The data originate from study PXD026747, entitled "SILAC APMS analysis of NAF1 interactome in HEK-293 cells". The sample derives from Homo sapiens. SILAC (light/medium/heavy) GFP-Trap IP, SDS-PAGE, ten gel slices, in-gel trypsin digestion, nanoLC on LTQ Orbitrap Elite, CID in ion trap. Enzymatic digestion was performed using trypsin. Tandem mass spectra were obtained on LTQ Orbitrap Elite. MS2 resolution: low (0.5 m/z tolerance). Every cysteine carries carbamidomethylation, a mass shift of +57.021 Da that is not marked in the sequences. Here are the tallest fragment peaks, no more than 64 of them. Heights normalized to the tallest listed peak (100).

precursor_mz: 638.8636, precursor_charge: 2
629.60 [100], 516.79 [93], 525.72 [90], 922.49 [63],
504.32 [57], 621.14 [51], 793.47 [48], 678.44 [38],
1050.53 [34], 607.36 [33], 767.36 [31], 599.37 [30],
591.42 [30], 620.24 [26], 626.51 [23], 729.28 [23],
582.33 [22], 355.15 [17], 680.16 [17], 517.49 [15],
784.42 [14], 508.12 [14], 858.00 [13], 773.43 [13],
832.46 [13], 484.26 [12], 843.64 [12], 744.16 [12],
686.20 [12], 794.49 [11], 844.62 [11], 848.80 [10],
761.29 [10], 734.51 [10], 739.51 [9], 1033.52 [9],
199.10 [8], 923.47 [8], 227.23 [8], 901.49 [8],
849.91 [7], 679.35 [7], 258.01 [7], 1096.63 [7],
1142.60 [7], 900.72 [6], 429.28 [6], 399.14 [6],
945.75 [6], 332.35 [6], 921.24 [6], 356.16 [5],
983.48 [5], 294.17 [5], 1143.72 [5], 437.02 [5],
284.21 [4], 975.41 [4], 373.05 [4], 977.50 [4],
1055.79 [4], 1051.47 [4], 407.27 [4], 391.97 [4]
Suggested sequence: LLQEDSSPLLR[+6.0201] 99%
PTMs: a heavy SILAC label on R11
Calculated monoisotopic mass: 1275.7130 Da
Precursor error: -0.3 ppm
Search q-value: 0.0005
Fragment matches:
629.60 [100] <parent-H2O^2+>, 516.79 [93] <?>, 525.72 [90] <y9^2+>, 922.49 [63] <y8>,
504.32 [57] <y4>, 621.14 [51] <?>, 793.47 [48] <y7>, 678.44 [38] <y6>,
1050.53 [34] <y9>, 607.36 [33] <?>, 767.36 [31] <?>, 599.37 [30] <b5>,
591.42 [30] <y5>, 620.24 [26] <?>, 626.51 [23] <?>, 729.28 [23] <?>,
582.33 [22] <b5-NH3 or y10^2+>, 355.15 [17] <b3>, 680.16 [17] <?>, 517.49 [15] <?>,
784.42 [14] <?>, 508.12 [14] <?>, 858.00 [13] <?>, 773.43 [13] <b7>,
832.46 [13] <?>, 484.26 [12] <b4>, 843.64 [12] <?>, 744.16 [12] <?>,
686.20 [12] <?>, 794.49 [11] <y7 13C>, 844.62 [11] <?>, 848.80 [10] <?>,
761.29 [10] <?>, 734.51 [10] <?>, 739.51 [9] <?>, 1033.52 [9] <y9-NH3>,
199.10 [8] <a2>, 923.47 [8] <y8 13C>, 227.23 [8] <b2>, 901.49 [8] <?>,
849.91 [7] <?>, 679.35 [7] <y6 13C>, 258.01 [7] <?>, 1096.63 [7] <b10>,
1142.60 [7] <?>, 900.72 [6] <?>, 429.28 [6] <?>, 399.14 [6] <?>,
945.75 [6] <?>, 332.35 [6] <?>, 921.24 [6] <?>, 356.16 [5] <b3 13C>,
983.48 [5] <b9>, 294.17 [5] <y2>, 1143.72 [5] <?>, 437.02 [5] <?>,
284.21 [4] <?>, 975.41 [4] <?>, 373.05 [4] <?>, 977.50 [4] <?>,
1055.79 [4] <?>, 1051.47 [4] <y9 13C>, 407.27 [4] <y3>, 391.97 [4] <?>